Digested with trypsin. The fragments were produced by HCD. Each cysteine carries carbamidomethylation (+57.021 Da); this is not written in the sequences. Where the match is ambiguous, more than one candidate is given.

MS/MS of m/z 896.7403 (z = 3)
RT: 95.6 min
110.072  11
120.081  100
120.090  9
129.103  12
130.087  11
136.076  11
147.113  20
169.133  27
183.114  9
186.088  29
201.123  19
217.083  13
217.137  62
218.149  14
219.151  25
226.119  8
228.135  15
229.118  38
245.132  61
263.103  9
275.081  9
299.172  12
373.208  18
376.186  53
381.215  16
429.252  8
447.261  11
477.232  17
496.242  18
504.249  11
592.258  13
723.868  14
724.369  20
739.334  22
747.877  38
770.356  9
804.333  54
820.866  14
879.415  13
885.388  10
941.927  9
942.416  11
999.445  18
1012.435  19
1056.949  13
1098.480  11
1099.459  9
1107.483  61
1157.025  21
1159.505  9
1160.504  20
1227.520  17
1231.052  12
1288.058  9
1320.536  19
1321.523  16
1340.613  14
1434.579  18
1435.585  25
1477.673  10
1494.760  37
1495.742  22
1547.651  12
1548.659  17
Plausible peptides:
1. LDFVTDDLEYHLANTHPDDTNDK: 99%
Modified residues: none
Monoisotopic mass: 2687.1987 Da
Precursor error: +0.1 ppm
Share of listed intensity explained: 50%
Bonds covered: 17 of 22
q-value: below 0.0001
Assigned peaks:
110.072  H immonium
120.081  F immonium
129.103  y1-H2O
130.087  y1-NH3
136.076  Y immonium
147.113  y1
186.088  int. AN
201.123  a2
217.083  int. TD
229.118  b2
263.103  int. DF
299.172  int. LAN
376.186  b3
477.232  y4
592.258  y5
739.334  y13++
804.333  y7
820.866  y14++
885.388  y15++
941.927  y16++
999.445  y17++
1056.949  y18++
1098.480  y19-H2O++
1107.483  y19++
1157.025  b20++
1227.520  y11
1288.058  y22++
1340.613  y12
1477.673  y13